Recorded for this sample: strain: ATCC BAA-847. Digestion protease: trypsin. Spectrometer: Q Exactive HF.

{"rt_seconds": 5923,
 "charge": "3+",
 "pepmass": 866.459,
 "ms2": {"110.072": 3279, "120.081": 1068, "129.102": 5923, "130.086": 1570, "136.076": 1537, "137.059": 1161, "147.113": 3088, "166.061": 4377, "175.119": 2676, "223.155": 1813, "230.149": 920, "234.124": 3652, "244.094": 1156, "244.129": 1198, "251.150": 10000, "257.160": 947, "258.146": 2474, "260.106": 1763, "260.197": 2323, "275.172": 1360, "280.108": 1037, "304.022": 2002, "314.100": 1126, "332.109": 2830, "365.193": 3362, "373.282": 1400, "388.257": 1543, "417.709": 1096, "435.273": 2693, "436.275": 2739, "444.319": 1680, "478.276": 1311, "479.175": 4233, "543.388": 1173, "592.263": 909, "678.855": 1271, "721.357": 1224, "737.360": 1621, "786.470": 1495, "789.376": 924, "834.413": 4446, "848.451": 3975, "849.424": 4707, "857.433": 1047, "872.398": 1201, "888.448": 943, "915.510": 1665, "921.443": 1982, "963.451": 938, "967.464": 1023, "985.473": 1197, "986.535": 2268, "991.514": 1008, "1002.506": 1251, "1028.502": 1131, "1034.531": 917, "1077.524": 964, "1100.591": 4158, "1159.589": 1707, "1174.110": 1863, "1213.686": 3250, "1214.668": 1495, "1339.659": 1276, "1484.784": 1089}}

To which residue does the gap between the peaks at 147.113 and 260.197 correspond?
The interval measures 113.084 and matches leucine or isoleucine (L/I), residue mass 113.084.

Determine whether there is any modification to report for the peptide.
No, none to report.

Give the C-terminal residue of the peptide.
Lysine (K).

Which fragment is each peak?
immonium H 110.07, y1-18 129.10, y1-17 130.09, immonium Y 136.08, y1 147.11, a2 223.16, b2 251.15, y2 260.20, b3 365.19, y3 373.28, y4 444.32, b4 478.28, y5 543.39, b6 721.36, y7 786.47, y8 915.51, b8-18 967.46, b8 985.47, b19^2+ 1077.52, y10 1100.59, y21^2+ 1174.11, y11 1213.69, y14 1484.78

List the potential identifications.
IHNLNETYKDGVINAENEVALLK 0.99

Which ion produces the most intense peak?
That's b2 at m/z 251.150, in other words the first 2 residues (IH), charge 1+.

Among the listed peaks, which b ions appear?
b2, b3, b4, b6, b8 and b19.